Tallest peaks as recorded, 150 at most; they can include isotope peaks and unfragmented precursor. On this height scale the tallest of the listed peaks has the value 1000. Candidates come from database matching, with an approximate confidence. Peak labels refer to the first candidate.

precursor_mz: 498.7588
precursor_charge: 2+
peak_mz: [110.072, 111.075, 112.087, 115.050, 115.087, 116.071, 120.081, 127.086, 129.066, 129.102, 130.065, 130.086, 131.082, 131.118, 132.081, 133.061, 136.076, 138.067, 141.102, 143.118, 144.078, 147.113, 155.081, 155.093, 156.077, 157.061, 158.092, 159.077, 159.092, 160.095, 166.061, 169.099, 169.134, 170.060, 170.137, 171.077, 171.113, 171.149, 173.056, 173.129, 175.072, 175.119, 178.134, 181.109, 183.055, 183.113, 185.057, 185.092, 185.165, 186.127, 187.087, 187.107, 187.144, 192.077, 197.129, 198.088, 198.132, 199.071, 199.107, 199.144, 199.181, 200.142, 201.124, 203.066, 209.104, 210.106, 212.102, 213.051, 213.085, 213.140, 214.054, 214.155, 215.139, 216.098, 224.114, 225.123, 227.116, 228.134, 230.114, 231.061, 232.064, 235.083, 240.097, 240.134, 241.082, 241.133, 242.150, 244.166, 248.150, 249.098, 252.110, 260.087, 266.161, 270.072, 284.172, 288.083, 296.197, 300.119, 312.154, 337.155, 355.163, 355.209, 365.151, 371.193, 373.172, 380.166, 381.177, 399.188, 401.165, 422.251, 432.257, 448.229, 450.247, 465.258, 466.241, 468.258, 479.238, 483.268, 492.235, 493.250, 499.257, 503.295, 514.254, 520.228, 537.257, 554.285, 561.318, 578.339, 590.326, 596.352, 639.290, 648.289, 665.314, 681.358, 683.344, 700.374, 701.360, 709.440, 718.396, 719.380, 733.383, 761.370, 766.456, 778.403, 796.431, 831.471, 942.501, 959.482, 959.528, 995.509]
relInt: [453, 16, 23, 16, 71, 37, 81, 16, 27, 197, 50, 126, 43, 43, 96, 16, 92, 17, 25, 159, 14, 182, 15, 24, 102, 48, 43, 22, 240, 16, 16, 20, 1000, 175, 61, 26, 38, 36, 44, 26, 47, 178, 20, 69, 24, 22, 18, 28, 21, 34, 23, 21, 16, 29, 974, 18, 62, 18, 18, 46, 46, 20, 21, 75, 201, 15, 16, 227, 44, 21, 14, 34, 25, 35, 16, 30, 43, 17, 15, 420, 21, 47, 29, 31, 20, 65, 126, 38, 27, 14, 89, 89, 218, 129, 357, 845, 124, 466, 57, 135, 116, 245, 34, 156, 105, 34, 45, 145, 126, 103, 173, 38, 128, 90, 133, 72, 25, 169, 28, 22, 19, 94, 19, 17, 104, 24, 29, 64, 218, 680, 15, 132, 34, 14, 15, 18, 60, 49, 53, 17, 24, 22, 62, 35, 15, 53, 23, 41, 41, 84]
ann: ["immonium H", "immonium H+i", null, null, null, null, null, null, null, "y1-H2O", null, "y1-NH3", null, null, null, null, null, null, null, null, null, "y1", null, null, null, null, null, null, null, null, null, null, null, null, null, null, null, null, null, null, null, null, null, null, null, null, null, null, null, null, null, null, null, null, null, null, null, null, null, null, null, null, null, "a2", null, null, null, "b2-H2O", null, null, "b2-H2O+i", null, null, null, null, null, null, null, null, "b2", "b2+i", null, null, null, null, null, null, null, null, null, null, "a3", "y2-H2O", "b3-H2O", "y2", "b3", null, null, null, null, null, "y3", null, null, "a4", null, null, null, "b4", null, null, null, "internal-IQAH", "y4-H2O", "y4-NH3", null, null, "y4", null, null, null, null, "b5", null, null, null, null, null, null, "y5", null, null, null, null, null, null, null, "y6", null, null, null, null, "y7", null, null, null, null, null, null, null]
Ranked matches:
1. (fo)-SDGIIQAHK, probability 0.90
Modifications: formylation on the N-terminus
Molecular formula: C42H69N13O15
Monoisotopic mass: 995.5036 Da
Precursor mass error: -0.6 ppm
Share of listed intensity explained: 38%
Observed mass: 995.503 Da

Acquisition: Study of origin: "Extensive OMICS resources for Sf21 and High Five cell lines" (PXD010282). Species in the dataset: Spodoptera frugiperda and Trichoplusia ni. Recorded for this sample: strain: Sf21; material: cells; extract: tryptic peptides, high pH reversed-phase prefractionated; method: MaxQuant Andromeda peak list, HCD FTMS. Protease: trypsin. Peaks come from MaxQuant's processed lists, in which most multiply charged fragments are given as 1+.